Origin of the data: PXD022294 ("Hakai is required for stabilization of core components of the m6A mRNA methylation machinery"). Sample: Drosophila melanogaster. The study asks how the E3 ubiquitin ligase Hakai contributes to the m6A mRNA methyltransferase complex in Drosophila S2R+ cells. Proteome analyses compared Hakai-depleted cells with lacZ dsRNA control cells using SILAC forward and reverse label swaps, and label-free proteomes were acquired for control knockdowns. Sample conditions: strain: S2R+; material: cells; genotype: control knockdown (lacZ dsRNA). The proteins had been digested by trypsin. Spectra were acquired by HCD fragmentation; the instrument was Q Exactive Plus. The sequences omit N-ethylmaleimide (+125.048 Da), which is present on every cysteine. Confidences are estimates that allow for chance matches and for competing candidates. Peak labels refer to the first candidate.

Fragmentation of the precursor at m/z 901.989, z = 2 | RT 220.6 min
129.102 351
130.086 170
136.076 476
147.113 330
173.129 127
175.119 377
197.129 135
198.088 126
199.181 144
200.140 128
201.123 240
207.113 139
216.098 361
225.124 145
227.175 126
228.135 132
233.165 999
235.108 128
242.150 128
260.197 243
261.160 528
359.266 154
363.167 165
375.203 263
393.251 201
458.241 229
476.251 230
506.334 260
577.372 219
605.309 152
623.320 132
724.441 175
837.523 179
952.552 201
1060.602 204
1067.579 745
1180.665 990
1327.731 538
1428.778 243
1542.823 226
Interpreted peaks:
mz,ion
147.113,y1
260.197,y2
359.266,y3
506.334,y4
577.372,y5
724.441,y6
837.523,y7
952.552,y8
1067.579,y9
1180.665,y10
1327.731,y11
1428.778,y12
1542.823,y13
261.160,b2
375.203,b3
476.251,b4
623.320,b5
129.102,y1-H2O
130.086,y1-NH3
458.241,b4-H2O
605.309,b5-H2O
233.165,a2
198.088,NT-H2O internal
200.140,LN-CO internal
216.098,NT internal
228.135,LN internal
363.167,NTF internal
Best candidate: FLNTFIDDIFAFVIK
Estimated confidence: 0.99
Modified residues: none; Chemical formula: C90H131N17O22; Calculated mass: 1801.9655 Da; Intensity explained: 77%; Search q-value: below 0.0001; Organism: Drosophila melanogaster; Order taken from the database: F1-L2